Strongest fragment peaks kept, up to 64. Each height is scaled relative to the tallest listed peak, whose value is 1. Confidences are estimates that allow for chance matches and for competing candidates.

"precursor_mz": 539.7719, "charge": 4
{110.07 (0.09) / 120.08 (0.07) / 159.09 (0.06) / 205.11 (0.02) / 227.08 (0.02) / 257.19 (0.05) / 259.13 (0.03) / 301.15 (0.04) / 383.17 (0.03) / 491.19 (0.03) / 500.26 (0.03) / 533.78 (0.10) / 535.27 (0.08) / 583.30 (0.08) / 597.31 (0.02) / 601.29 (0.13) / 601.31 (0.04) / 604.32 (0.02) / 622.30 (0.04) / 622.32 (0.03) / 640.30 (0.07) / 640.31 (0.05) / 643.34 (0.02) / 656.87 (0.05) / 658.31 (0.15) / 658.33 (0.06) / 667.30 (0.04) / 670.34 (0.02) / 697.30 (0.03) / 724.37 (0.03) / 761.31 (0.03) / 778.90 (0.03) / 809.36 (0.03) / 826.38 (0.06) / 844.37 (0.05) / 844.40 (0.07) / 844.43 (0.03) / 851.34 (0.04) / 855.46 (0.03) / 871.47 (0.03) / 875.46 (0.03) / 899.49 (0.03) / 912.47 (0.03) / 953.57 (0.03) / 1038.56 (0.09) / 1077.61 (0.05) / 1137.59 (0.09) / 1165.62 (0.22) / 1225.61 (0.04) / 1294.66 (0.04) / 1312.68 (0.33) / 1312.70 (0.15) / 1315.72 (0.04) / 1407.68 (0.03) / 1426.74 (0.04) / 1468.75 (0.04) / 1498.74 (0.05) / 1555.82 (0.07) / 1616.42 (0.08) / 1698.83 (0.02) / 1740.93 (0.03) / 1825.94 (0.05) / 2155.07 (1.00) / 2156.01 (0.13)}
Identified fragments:
601.29 → y6
301.15 → y6^2
658.31 → y7 +G
844.40 → y8 +W
533.78 → b9^2
1165.62 → b10 +V
583.30 → b10^2
1312.68 → b11 +F
656.87 → b11^2
1498.74 → b12 +W
500.26 → b12^3
1555.82 → b13 +G
640.31 → y7-H2O
826.38 → y8-H2O
1825.94 → y16-H2O
912.47 → b8-NH3
1294.66 → b11-H2O
535.27 → precursor-H2O^4
383.17 → internal GSHT
110.07 → imm H
120.08 → imm F
159.09 → imm W
Putative IDs:
  SPKESPFRHVFWGSGSHTL | 0.90
Formula: C99H142N28O27
Calculated mass: 2155.0599 Da
Explained intensity: 40%
Bond coverage: 5 of 18
Protein match: Transferrin receptor protein 1 (TFRC, P02786)

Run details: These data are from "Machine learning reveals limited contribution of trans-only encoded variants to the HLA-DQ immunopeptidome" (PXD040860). Biological source: Homo sapiens. The sample: run type: fraction series; strain: IHW09093; material: HLA-homozygous B lymphoblastoid cells; medium: RPMI with 15% fetal bovine serum and sodium pyruvate; extract: HLA-DQ-bound peptides (SPVL3 antibody affinity eluate); fraction: RP-HPLC fraction 22. The analysis was done without digesting the sample with a protease. Instrument used: TripleTOF 5600.